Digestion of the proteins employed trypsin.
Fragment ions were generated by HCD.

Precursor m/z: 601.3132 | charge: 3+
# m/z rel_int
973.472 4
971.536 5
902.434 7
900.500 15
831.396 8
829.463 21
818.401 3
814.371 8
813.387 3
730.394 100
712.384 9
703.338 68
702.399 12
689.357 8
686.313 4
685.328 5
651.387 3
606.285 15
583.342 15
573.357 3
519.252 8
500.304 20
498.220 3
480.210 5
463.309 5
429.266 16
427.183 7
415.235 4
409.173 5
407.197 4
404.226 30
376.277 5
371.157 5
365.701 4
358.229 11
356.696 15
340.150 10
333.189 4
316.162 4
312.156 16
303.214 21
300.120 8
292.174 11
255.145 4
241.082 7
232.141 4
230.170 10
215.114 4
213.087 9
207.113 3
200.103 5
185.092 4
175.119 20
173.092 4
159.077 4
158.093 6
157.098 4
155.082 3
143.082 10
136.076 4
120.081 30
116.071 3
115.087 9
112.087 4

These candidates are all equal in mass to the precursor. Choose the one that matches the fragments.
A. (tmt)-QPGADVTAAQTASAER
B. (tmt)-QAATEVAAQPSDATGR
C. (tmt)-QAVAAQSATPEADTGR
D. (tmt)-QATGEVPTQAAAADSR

(tmt)-QAATEVAAQPSDATGR, option B.

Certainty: 0.99
Annotated peaks: immonium R-17 112.087; internal AA-28 115.087; internal AA 143.082; internal AT-18 155.082; internal PS-28 157.098; y1-17 158.093; internal TG 159.077; internal AT 173.092; y1 175.119; internal PS 185.092; internal AQ 200.103; y2-17 215.114; whole tag 230.170; y2 232.141; internal PSD 300.120; y3-17 316.162; y3 333.189; b1 358.229; internal PSDA 371.157; y4 404.226; y8-18(2+) 407.197; b2 429.266; b3 500.304; y5 519.252; b4-18 583.342; y6 606.285; y7-18 685.328; y7-17 686.313; a5 702.399; y7 703.338; b5-18 712.384; b5 730.394; y8-18 813.387; y8-17 814.371; b6 829.463; y8 831.396; b7 900.500; y9 902.434; b8 971.536; y10 973.472